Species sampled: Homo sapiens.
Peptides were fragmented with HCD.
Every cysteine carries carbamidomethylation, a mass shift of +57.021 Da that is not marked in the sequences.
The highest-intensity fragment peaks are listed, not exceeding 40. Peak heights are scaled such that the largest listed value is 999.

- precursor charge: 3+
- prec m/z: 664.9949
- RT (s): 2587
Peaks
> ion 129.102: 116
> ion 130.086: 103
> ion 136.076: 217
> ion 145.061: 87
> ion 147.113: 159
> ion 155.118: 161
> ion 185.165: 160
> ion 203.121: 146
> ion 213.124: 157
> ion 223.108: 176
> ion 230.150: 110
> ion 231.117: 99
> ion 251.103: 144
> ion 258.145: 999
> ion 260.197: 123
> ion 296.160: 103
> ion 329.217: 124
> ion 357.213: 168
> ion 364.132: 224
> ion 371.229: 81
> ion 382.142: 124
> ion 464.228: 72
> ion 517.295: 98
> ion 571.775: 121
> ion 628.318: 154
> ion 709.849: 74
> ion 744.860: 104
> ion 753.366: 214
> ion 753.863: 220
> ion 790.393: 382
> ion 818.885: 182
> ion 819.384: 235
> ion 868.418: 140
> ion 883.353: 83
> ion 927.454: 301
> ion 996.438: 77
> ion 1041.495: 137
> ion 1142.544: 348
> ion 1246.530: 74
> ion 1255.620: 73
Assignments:
  147.113 y(1) +K
  260.197 y(2) +I
  517.295 y(4) +EQ
  790.393 y(7) +GSE
  927.454 y(8) +H
  464.228 y(8)(2+)
  1041.495 y(9) +N
  1142.544 y(10) +T
  571.775 y(10)(2+)
  1255.620 y(11) +I
  628.318 y(11)(2+)
  709.849 y(12)(2+) +Y
  753.366 y(13)(2+) +S
  818.885 y(14)(2+) +M
  868.418 y(15)(2+) +V
  145.061 b(2) +SG
  258.145 b(3) +I
  357.213 b(4) +V
  129.102 y(1)-H2O
  130.086 y(1)-NH3
  371.229 y(3)-NH3
  230.150 a(3)
  329.217 a(4)
  203.121 internal VM-CO
  223.108 internal SY-CO
  231.117 internal VM
  251.103 internal SY
  364.132 internal MSY-H2O
  382.142 internal MSY
  136.076 Imm-Y
  753.863 y(13)(2+) M+1
  819.384 y(14)(2+) M+1
Rank 1: SGIVMSYITNHGSEEQIK (very strong, 99%)
Molecular formula: C85H137N23O30S
Calculated monoisotopic mass: 1991.9622 Da
Error: +0.3 ppm
Explained intensity: 87%
Order not fixed by the main ion series: S1-G2, G12-E14, E15-Q16